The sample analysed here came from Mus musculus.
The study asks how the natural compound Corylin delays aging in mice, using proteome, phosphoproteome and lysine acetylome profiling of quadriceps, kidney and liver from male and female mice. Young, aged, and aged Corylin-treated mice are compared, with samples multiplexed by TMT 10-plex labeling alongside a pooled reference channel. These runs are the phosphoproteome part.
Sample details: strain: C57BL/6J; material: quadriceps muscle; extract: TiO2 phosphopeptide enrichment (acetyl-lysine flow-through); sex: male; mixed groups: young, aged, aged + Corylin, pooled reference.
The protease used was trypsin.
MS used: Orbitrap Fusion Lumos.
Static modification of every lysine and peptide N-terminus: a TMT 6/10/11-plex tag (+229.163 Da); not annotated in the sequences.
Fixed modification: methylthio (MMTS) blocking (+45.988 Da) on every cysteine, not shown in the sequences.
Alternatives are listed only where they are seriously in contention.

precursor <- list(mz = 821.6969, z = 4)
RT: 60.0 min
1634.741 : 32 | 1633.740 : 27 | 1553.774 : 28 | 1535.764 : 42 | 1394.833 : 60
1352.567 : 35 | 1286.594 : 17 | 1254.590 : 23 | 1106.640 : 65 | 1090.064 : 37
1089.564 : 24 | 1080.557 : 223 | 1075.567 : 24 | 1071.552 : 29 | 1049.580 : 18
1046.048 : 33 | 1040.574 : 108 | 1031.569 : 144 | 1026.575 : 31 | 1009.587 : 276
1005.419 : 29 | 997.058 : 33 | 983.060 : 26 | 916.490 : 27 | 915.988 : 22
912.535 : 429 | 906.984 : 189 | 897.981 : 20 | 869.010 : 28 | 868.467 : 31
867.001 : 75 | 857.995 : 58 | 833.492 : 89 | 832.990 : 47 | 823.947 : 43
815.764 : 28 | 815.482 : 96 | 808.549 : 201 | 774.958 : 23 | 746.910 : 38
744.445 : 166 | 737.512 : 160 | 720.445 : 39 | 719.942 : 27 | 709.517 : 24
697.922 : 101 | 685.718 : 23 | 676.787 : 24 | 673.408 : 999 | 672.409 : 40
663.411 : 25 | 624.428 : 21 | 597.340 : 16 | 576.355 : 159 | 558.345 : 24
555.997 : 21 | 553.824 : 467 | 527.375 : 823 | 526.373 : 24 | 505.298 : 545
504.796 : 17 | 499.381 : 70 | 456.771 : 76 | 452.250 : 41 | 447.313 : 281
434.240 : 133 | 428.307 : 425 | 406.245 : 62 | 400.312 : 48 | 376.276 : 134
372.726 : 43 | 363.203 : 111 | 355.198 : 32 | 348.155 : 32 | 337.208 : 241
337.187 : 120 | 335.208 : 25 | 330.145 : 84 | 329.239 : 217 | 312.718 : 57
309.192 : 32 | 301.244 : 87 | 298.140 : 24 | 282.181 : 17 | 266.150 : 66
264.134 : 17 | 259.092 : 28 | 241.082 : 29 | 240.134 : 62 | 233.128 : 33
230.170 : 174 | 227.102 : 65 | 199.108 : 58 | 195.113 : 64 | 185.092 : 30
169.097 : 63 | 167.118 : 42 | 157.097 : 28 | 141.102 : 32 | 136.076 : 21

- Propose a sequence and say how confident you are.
  VVVPIAPTYRS(ph)PGPSPYSPPPAAPEAK
Certainty: fairly confident

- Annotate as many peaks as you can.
  136.076 is immonium Y, 141.102 is int. AP-CO, 157.097 is int. PS-CO, 167.118 is int. PP-CO, 169.097 is int. AP, 185.092 is int. PS, 195.113 is int. PP, 199.108 is int. PT, 227.102 is int. PE, 230.170 is cleaved tag, 240.134 is int. PAA, 266.150 is int. PPA, 282.181 is int. PIA, 298.140 is int. APE, 301.244 is a1, 329.239 is b1, 330.145 is int. SPY-H2O, 337.187 is int. PPAA, 337.208 is y4^2+, 348.155 is int. SPY, 363.203 is int. PPPA, 372.726 is y5^2+, 376.276 is y1, 400.312 is a2, 428.307 is b2, 434.240 is int. PPPAA, 447.313 is y2, 456.771 is y7^2+, 499.381 is a3, 505.298 is y8^2+, 527.375 is b3, 553.824 is y9^2+, 558.345 is y3-H2O, 576.355 is y3, 597.340 is y10^2+, 624.428 is b4, 663.411 is b10^2+, 673.408 is y4, 697.922 is b11-H3PO4^2+, 709.517 is a5, 737.512 is b5, 744.445 is y5, 746.910 is b11^2+, 774.958 is b13-H3PO4^2+, 808.549 is b6, 815.482 is y6, 823.947 is b13^2+, 867.001 is b15-H3PO4^2+, 906.984 is b15-H2O^2+, 912.535 is y7, 915.988 is b15^2+, 916.490 is b15^2+ iso1, 997.058 is b17-H3PO4^2+, 1009.587 is y8, 1040.574 is b18-H3PO4^2+, 1046.048 is b17^2+, 1080.557 is b18-H2O^2+, 1089.564 is b18^2+, 1090.064 is b18^2+ iso1, 1106.640 is y9, 1394.833 is b11-H3PO4